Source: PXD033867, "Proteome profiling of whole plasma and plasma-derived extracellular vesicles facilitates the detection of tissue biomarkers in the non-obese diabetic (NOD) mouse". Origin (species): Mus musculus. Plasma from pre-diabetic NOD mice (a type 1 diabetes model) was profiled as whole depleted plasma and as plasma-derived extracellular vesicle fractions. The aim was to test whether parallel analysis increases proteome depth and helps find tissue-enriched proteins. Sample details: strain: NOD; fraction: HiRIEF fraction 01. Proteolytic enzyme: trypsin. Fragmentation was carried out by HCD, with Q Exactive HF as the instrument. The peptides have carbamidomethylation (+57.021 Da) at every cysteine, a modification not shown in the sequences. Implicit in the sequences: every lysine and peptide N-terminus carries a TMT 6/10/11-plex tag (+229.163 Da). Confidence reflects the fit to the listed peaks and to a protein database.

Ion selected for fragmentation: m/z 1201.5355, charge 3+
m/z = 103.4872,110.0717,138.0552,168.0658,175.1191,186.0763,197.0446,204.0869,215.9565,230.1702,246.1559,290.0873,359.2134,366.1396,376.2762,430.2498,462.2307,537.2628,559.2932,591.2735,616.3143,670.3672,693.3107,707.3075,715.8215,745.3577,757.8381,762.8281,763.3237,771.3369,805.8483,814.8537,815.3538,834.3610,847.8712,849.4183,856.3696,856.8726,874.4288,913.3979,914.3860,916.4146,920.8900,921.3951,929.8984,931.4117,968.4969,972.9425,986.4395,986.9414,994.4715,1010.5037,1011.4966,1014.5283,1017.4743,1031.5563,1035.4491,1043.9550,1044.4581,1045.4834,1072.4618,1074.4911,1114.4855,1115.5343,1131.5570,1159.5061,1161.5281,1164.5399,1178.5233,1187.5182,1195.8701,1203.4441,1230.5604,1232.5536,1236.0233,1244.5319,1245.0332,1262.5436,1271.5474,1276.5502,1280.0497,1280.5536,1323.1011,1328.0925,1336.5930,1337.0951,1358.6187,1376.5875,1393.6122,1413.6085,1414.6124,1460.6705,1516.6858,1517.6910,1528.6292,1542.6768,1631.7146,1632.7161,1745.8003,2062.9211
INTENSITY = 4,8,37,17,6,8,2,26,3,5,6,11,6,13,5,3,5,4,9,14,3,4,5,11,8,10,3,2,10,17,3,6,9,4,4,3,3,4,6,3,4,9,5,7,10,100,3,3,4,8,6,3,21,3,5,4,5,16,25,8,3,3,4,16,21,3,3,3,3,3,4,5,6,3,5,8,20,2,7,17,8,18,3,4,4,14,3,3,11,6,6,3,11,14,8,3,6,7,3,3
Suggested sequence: EAEGEGNTGSDHQSTELDGTQDAIPAGDESEAR, probability 99%
Elemental formula: C140[13C]4H225N42[15N]O65; Theoretical neutral mass: 3601.5727 Da; Precursor mass error: +3.3 ppm; Source protein: Isoform 2 of Sarcalumenin (Srl, Q7TQ48-1); Protein positions: 215-247; Observed mass: 3601.585 Da
Fragment annotation: imm(H) at 110.07, y1 at 175.12, cleaved tag at 230.17, y2 at 246.16, b1 at 359.21, b2 at 430.25, y4 at 462.23, b3 at 559.29, y5 at 591.27, b4 at 616.31, b12++ at 707.31, b5 at 745.36, b13-NH3++ at 762.83, y7 at 763.32, b13++ at 771.34, b14-H2O++ at 805.85, b14++ at 814.85, b14++ iso1 at 815.35, y8 at 834.36, b15-H2O++ at 856.37, b15-H2O++ iso1 at 856.87, y9-H2O at 913.40, y9-NH3 at 914.39, b7 at 916.41, b16-H2O++ at 920.89, b16-H2O++ iso1 at 921.40, b16++ at 929.90, y9 at 931.41, b17++ at 986.44, b17++ iso1 at 986.94, b8 at 1017.47, b18-NH3++ at 1035.45, b18++ at 1043.96, b18++ iso1 at 1044.46, b19++ at 1072.46, b9 at 1074.49, b20-NH3++ at 1114.49, y11 at 1115.53, b10 at 1161.53, y12 at 1230.56, b22-NH3++ at 1236.02, b22++ at 1244.53, b22++ iso1 at 1245.03, b23-NH3++ at 1271.55, b11 at 1276.55, b23++ at 1280.05, b23++ iso1 at 1280.55, b24++ at 1336.59, y13 at 1358.62, b12 at 1413.61, b12 iso1 at 1414.61, y15 at 1516.69, y15 iso1 at 1517.69, y16 at 1631.71, y16 iso1 at 1632.72